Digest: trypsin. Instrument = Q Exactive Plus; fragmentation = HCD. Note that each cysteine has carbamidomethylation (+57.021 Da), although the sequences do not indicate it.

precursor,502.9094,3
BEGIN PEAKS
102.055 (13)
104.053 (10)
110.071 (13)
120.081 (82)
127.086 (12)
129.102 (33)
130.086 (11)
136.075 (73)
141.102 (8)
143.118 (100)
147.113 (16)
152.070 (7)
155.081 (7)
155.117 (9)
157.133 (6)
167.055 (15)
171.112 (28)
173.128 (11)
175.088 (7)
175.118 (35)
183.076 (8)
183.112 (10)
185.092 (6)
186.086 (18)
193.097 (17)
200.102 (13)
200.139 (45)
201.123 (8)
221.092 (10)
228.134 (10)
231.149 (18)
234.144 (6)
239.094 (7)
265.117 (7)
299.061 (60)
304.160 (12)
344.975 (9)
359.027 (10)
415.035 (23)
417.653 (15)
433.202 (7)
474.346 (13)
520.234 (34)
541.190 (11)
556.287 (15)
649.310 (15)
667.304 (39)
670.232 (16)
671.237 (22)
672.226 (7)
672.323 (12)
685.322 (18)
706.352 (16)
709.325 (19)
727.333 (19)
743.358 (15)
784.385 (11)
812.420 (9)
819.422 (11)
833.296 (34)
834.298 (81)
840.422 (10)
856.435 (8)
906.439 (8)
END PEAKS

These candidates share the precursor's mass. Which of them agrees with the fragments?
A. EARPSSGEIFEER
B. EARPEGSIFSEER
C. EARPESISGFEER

Answer: B, EARPEGSIFSEER. Matched b and y ions per candidate: 4 for A, 7 for B and 3 for C.

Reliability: high
Explained peaks: 120.081 = immonium F | 667.304 = y5+ | 175.118 = y1+ | 520.234 = y4+ | 727.333 = b7+ | 709.325 = b7-H2O+ | 102.055 = a1+ | 304.160 = y2+ | 840.422 = b8+ | 812.420 = a8+ | 183.076 = b2-H2O+ | 433.202 = y3+